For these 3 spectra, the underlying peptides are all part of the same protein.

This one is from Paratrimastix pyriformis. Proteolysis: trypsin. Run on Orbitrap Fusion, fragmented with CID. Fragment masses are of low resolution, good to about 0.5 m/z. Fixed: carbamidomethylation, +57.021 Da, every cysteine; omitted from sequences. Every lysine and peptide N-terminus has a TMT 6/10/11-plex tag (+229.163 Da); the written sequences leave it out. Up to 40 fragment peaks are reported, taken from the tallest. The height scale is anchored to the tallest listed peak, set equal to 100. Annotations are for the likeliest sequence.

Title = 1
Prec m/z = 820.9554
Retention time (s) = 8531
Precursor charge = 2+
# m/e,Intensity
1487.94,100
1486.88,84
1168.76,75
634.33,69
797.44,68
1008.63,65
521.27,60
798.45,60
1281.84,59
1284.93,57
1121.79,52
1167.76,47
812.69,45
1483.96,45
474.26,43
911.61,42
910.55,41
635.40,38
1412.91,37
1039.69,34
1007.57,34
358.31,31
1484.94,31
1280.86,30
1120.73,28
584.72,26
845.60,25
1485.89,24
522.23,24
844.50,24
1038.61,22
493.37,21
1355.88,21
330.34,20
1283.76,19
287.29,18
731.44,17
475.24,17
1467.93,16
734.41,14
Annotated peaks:
474.26,y3 +LWR
731.44,y5 +QE
844.50,y6 +L
1007.57,y7 +Y
1120.73,y8 +L
1283.76,y9 +Y
287.29,b1 +G
358.31,b2 +A
521.27,b3 +Y
634.33,b4 +L
797.44,b5 +Y
910.55,b6 +L
1038.61,b7 +Q
1167.76,b8 +E
1280.86,b9 +L
330.34,a2
493.37,a3
475.24,y3 iso1
522.23,b3 iso1
635.40,b4 iso1
Call: GAYLYLQELWR
Certainty: 0.99

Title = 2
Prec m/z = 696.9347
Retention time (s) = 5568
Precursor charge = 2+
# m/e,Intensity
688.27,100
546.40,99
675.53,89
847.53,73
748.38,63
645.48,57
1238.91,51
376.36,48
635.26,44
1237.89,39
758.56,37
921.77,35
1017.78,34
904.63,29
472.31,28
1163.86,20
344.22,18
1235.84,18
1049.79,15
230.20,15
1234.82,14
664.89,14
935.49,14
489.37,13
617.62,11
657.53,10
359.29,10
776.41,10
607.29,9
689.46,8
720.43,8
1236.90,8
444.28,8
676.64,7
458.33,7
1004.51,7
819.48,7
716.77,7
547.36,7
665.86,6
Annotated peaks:
376.36,y1 +K
489.37,y2 +I
546.40,y3 +G
645.48,y4 +V
758.56,y5 +L
921.77,y6 +Y
1049.79,y7 +Q
344.22,b1 +N
472.31,b2 +Q
635.26,b3 +Y
748.38,b4 +L
847.53,b5 +V
359.29,y1-NH3
444.28,a2
607.29,a3
720.43,a4
819.48,a5
904.63,b6 or y6-NH3
688.27,parent-H2O++
547.36,y3 iso1
Call: NQYLVGIK
Certainty: 0.99

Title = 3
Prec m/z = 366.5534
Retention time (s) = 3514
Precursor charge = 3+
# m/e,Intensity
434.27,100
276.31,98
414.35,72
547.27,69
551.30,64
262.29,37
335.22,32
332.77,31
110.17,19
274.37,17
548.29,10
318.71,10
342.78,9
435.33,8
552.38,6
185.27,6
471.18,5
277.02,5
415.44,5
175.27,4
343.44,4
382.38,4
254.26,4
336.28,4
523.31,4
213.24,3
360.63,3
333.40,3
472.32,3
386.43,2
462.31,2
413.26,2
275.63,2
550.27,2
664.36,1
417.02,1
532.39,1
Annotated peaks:
175.27,y1 +R
335.22,y2 +C
434.27,y3 +V
547.27,y4 +L
274.37,y4++
342.78,y5++ +H
343.44,b1 +L
414.35,b2 +A
551.30,b3 +H
276.31,b3++
332.77,b4++ +L
382.38,b5++ +V
386.43,a2
523.31,a3
110.17,immonium H
415.44,b2 iso1
435.33,y3 iso1
548.29,y4 iso1
552.38,b3 iso1
Call: LAHLVCR
Certainty: 0.99

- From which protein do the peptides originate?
  Ribosomal protein L15 (PAPYR_7334, A0ABQ8UDB3).

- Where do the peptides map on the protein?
  GAYLYLQELWR (2-12), LAHLVCR (74-80), NQYLVGIK (84-91).

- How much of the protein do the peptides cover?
  Out of 202 residues, 26; that is 13%.